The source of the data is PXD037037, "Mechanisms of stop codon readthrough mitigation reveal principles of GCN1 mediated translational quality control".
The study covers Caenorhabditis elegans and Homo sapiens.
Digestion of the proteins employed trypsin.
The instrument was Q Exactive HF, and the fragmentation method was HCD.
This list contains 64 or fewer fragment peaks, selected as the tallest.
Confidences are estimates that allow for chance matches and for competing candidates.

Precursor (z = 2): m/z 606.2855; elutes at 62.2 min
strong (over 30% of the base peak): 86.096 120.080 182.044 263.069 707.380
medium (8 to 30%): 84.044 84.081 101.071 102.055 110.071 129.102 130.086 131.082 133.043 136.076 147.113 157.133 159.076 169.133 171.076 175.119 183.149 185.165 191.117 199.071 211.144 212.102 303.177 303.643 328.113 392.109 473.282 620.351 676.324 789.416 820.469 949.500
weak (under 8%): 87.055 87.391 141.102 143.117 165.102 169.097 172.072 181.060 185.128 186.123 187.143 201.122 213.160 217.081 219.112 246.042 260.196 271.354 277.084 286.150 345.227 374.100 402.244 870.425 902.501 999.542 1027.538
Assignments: 175.119 -> y1 +R | 303.177 -> y2 +Q | 402.244 -> y3 +V | 473.282 -> y4 +A | 620.351 -> y5 +F | 707.380 -> y6 +S | 820.469 -> y7 +L | 949.500 -> y8 +E | 263.069 -> b2 +DM[Oxidation] | 392.109 -> b3 +E | 286.150 -> y2-NH3 | 199.071 -> b2-CH4SO | 328.113 -> b3-CH4SO | 374.100 -> b3-H2O | 191.117 -> int. FA-CO | 201.122 -> int. LS | 219.112 -> int. FA | 277.084 -> int. M[Oxidation]E | 84.044 -> Imm-E-H2O | 86.096 -> Imm-L/I | 101.071 -> Imm-Q | 102.055 -> Imm-E | 120.080 -> Imm-F
ID: DM[Oxidation]ELSFAVQR - very high
Calculated monoisotopic mass: 1210.5652 Da
Precursor error: -7.2 ppm
Share of listed intensity explained: 51%
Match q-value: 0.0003
Measured neutral mass: 1210.556 Da
Residues the ladder does not order: D1-M2